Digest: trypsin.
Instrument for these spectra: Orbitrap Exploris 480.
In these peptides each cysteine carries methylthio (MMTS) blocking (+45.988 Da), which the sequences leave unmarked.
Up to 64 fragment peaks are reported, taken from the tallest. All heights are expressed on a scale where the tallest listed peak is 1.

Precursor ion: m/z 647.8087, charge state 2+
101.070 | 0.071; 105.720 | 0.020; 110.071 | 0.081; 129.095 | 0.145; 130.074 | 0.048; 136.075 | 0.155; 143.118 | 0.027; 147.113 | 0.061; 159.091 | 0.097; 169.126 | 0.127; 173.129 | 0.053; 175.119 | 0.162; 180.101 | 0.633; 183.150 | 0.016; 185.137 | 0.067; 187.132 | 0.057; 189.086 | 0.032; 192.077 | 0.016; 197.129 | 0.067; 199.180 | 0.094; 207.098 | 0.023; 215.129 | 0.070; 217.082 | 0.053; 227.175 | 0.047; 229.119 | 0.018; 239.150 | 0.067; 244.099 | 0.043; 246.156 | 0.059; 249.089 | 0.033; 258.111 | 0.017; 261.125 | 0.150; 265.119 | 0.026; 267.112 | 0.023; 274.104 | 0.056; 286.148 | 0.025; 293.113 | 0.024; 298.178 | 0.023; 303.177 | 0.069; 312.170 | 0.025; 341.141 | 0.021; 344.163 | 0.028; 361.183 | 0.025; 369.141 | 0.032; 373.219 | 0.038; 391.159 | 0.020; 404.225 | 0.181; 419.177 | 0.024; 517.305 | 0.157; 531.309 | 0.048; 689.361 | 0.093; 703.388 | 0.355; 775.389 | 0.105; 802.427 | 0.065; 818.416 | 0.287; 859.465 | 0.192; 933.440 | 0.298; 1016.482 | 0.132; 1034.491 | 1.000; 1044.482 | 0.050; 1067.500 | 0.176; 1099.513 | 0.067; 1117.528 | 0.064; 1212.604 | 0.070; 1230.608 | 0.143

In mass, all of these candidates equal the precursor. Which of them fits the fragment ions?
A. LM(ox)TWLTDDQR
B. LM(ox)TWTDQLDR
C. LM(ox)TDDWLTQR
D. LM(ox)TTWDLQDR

Answer C: LM(ox)TDDWLTQR.

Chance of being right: 99%
Identified fragments: 101.070 = imm Q, 159.091 = imm W, 175.119 = y1, 189.086 = internal-TD-28, 197.129 = b2-64, 217.082 = internal-TD, 249.089 = internal-M(ox)T, 261.125 = b2, 286.148 = y2-17, 298.178 = b3-64, 303.177 = y2, 344.163 = b3-18, 404.225 = y3, 517.305 = y4, 703.388 = y5, 818.416 = y6, 933.440 = y7, 1016.482 = y8-18, 1034.491 = y8, 1117.528 = y9-64